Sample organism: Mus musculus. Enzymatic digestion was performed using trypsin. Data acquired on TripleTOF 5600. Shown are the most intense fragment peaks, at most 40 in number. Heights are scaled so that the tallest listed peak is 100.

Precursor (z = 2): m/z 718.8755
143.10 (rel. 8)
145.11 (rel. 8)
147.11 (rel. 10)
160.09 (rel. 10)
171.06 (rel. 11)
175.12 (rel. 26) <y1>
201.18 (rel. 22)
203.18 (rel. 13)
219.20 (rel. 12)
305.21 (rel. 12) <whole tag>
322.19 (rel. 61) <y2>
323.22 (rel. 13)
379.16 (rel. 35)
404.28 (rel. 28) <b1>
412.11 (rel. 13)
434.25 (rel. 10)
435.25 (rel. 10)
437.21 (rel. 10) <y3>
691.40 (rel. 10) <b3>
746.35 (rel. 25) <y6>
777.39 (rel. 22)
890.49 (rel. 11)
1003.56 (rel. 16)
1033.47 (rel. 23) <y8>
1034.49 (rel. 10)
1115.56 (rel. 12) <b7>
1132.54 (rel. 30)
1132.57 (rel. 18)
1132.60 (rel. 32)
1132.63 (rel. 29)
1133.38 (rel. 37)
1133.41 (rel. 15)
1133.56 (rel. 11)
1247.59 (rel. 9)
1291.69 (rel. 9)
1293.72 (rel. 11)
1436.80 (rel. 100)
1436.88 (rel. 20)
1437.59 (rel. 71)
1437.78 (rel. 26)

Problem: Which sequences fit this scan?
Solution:
#1 (itraq8)-VWTPPDDFR (confident)

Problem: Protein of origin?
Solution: Large ribosomal subunit protein uL13m (Mrpl13, Q9D1P0), residues 169 to 177.

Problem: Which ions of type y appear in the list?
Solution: y1, y2, y3, y6 and y8.

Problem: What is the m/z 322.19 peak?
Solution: The annotation at m/z 322.19 is y2, which stands for the last 2 residues (FR), charge 1+.

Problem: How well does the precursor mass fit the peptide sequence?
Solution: Taking 718.8774 as the calculated m/z, the error equals -2.7 ppm.